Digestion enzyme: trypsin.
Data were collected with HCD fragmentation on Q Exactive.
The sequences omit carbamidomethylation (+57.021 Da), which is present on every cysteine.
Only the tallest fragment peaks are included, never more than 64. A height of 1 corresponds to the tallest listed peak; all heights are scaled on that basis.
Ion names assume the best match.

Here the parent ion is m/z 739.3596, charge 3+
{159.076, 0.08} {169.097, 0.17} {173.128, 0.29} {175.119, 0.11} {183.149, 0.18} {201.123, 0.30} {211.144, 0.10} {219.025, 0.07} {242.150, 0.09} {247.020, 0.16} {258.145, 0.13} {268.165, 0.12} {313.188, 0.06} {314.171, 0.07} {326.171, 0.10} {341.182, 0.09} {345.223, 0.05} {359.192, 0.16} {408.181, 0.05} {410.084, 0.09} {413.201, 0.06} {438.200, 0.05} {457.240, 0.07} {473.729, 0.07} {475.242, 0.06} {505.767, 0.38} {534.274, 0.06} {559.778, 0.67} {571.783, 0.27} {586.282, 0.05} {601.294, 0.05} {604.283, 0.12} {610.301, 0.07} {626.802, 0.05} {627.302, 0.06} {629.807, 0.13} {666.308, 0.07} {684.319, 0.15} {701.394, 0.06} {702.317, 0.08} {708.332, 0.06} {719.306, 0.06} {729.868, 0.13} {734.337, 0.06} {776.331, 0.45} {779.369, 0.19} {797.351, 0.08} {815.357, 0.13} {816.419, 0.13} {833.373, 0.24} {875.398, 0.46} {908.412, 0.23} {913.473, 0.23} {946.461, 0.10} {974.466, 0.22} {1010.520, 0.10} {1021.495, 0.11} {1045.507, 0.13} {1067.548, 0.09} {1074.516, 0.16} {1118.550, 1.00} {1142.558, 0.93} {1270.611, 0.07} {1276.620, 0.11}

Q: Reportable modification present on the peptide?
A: No, none to report.

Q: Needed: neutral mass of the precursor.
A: 2215.057 Da [(m/z − 1.00728) × 3].

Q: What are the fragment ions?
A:
* 169.097 = int(PA)
* 175.119 = y1
* 183.149 = a2
* 211.144 = b2
* 242.150 = int(LQ)
* 268.165 = int(PAV)
* 326.171 = b3
* 413.201 = b4
* 438.200 = y7²⁺
* 475.242 = y3
* 571.783 = y10²⁺
* 586.282 = y4-H2O
* 604.283 = y4
* 626.802 = y11-H2O²⁺
* 627.302 = y11-NH3²⁺
* 684.319 = b7-H2O
* 719.306 = y5
* 776.331 = y6
* 815.357 = b8-H2O
* 833.373 = b8
* 875.398 = y7
* 946.461 = b9
* 974.466 = y8
* 1045.507 = y9
* 1074.516 = b10
* 1142.558 = y10
* 1270.611 = y11

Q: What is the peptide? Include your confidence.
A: PLDSTSTMLQPAVVGDEHYR
Confidence: 99%

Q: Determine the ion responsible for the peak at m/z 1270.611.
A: Identity of m/z 1270.611: y11 - the last 11 residues (QPAVVGDEHYR), charge 1+.